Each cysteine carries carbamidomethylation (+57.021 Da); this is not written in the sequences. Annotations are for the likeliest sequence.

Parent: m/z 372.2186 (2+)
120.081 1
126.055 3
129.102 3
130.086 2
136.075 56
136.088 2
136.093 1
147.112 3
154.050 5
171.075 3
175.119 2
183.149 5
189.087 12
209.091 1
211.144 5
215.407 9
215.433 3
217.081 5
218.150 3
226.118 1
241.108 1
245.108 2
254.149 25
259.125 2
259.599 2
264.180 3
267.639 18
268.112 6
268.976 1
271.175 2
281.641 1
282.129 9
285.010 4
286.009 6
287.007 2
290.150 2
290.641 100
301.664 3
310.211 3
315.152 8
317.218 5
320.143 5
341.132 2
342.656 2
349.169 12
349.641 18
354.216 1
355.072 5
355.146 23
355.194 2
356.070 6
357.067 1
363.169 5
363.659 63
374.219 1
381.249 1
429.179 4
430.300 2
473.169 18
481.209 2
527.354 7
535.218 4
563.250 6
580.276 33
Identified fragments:
mz,ion
129.102,y1-18
130.086,y1-17
147.112,y1
189.087,a2
217.081,b2
218.150,y2
264.180,y5^2+
317.218,y3
430.300,y4
527.354,y5
Peptide call: SEPIVAK (highly likely)
Chemical formula: C33H58N8O11; Calculated mass: 742.4225 Da; Explained intensity: 8%; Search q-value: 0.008; Protein match: Titin (Ttn, A2ASS6); Neutral mass: 742.423 Da; Stretches of unproven order: S1-E2

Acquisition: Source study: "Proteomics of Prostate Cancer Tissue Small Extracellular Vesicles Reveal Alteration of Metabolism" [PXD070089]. Taxon: Mus musculus. Sample conditions: material: prostate tissue small extracellular vesicles; extract: ultracentrifugation with iodixanol density cushion. Protein cleavage by trypsin. The mass spectrometer used was Q Exactive HF, with HCD as the fragmentation method.